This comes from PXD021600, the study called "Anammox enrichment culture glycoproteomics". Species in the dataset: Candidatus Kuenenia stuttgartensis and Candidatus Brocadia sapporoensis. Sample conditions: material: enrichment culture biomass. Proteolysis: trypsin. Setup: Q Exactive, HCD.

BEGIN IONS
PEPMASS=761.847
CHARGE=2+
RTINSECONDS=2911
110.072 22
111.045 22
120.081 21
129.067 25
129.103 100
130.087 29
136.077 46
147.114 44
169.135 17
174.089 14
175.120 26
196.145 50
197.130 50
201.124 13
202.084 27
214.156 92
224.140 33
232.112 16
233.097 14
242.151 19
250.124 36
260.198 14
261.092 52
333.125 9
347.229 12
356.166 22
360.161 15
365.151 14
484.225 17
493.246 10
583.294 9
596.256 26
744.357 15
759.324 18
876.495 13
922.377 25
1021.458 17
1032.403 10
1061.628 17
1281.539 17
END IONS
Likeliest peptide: QIMEVYYCKDCK, confident
Modified residues: none | Theoretical neutral mass: 1521.6666 Da | Share of listed intensity explained: 64% | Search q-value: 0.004 | From protein: Uncharacterized protein (KsCSTR_28180, Q1Q0T5) | Taxon: Kuenenia stuttgartiensis | Precursor neutral mass: 1521.679 Da
Peak identities: 147.114 y1 | 250.124 y2 | 365.151 y3 | 493.246 y4 | 596.256 y5 | 759.324 y6 | 922.377 y7 | 1021.458 y8 | 1281.539 y10 | 242.151 b2 | 129.103 y1-H2O | 130.087 y1-NH3 | 232.112 y2-H2O | 233.097 y2-NH3 | 224.140 b2-H2O | 356.166 b3-NH3 | 484.225 b4-H2O | 583.294 b5-H2O | 214.156 a2 | 261.092 int. ME | 360.161 int. MEV | 136.077 imm. Y